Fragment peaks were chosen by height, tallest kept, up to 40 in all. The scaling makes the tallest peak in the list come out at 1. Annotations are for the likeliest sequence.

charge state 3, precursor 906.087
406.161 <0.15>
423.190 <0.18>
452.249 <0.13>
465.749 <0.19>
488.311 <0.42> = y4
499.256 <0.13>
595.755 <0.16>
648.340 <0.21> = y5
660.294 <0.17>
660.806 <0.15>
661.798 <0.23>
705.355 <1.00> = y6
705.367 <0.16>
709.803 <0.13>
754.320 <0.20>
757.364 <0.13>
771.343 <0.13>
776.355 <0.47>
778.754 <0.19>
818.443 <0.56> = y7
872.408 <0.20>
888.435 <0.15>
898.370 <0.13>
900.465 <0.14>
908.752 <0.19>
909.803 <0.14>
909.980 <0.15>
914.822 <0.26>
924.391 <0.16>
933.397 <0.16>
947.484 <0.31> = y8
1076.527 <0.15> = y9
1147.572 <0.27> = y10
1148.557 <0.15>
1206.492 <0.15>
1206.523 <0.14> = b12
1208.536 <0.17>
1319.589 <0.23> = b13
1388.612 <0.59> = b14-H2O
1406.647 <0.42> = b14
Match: IPYSPGC(+57.02)GSASEISYAEELGC(+57.02)EIVK
Probability: 90%
Formula: C117H182N28O42S2
Calculated monoisotopic mass: 2715.2408 Da
Share of listed intensity explained: 46%
Cleavages seen: 10 of 24
Protein: 4-hydroxy-2-oxoglutarate aldolase/2-dehydro-3-deoxyphosphogluconate aldolase (CCNA_01562, A0A0H3C6Y5)
Neutral mass: 2715.239 Da
Residues the ladder does not order: I1-E12, E22-K25

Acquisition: The sample derives from Caulobacter vibrioides NA1000. Sample details: strain: NA1000; material: whole cells. Peptides were produced with trypsin as the protease. Instrument of acquisition: timsTOF Pro.